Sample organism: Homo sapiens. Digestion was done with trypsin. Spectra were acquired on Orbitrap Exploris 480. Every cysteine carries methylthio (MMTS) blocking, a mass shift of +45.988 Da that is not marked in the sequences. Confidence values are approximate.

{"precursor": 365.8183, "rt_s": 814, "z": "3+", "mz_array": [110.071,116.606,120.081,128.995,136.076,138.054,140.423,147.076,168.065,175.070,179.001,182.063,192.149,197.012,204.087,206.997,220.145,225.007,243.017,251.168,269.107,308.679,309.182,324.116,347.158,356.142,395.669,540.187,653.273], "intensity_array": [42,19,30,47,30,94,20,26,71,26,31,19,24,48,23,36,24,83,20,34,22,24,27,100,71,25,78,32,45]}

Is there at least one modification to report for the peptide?
No, none to report.

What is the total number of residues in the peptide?
It has 9 residues.

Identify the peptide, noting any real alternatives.
1. SSMHITDCR (near certain, 99%)

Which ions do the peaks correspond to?
324.116 y2, 540.187 y4, 653.273 y5, 395.669 y6^2, 175.070 b2, 147.076 a2, 110.071 imm H

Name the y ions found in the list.
y2, y4, y5 and y6.